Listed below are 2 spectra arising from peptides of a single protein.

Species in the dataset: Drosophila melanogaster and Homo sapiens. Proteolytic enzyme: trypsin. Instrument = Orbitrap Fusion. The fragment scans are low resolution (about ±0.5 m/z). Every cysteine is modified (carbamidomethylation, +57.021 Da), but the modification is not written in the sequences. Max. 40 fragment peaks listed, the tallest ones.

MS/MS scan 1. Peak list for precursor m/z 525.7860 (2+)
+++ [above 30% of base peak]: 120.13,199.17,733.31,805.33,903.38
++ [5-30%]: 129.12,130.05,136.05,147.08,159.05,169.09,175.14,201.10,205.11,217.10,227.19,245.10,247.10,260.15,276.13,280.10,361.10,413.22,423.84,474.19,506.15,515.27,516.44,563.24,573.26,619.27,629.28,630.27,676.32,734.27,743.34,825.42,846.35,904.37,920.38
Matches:
1. FGLCEALLK: 99%
Peak annotations: [(147.08, "y1"), (260.15, "y2"), (573.26, "y5"), (733.31, "y6"), (846.35, "y7"), (423.84, "y7^2"), (903.38, "y8"), (205.11, "b2"), (129.12, "y1-H2O"), (734.27, "y6 13C")]

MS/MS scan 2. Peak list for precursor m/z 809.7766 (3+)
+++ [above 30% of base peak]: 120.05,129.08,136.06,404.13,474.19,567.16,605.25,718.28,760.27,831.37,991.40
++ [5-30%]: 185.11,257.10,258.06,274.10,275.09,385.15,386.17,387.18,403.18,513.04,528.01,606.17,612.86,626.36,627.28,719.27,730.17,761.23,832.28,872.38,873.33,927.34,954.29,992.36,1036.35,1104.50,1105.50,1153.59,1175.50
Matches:
1. LKEALANNDLAVAICLLMAQQK: 99%
Peak annotations: [(275.09, "y2"), (403.18, "y3"), (474.19, "y4"), (605.25, "y5"), (718.28, "y6"), (831.37, "y7"), (991.40, "y8"), (1104.50, "y9"), (1175.50, "y10"), (730.17, "y13^2"), (626.36, "b6"), (1153.59, "b11"), (129.08, "y1-H2O"), (257.10, "y2-H2O"), (385.15, "y3-H2O"), (386.17, "y3-NH3"), (606.17, "y5 13C"), (719.27, "y6 13C"), (832.28, "y7 13C"), (992.36, "y8 13C"), (1105.50, "y9 13C")]

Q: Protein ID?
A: THO complex subunit 2 (tho2, E2QCS8, Drosophila melanogaster).